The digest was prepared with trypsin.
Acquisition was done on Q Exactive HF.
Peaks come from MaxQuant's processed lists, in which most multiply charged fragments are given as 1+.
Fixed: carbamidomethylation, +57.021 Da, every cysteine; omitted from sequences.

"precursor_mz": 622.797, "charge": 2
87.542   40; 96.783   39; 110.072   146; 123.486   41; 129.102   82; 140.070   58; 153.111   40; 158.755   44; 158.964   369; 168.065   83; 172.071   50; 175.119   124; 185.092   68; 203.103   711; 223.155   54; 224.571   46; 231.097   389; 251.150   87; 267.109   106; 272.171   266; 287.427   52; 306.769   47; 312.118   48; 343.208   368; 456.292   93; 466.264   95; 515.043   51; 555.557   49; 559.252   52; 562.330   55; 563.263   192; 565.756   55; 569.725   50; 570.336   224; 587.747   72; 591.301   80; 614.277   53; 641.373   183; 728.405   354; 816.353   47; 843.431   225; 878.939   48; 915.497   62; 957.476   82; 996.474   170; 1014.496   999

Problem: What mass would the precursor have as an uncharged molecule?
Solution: (m/z − 1.00728) × 2 = 1243.579 Da.

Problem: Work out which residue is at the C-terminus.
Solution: Arginine, written R.

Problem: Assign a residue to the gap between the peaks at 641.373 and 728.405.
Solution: The gap comes to 87.032. The residue that fits is serine (S), residue mass 87.032.

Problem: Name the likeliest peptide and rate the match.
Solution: TEGNDSANIAPR
Conf.: 99%

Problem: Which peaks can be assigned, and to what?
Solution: 172.071 GN internal; 175.119 y(1); 203.103 a(2); 231.097 b(2); 272.171 y(2); 343.208 y(3); 456.292 y(4); 563.263 y(11)-H2O²⁺; 570.336 y(5); 614.277 precursor-NH3²⁺; 641.373 y(6); 728.405 y(7); 843.431 y(8); 957.476 y(9); 1014.496 y(10)

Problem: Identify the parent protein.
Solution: Uncharacterized protein (NCAV_1579, A0A2K5AT13), residues 142 to 153.

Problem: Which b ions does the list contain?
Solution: b2.

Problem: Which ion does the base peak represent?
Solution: The peak at m/z 1014.496 is assigned to y(10), which represents the last 10 residues (GNDSANIAPR), charge 1+.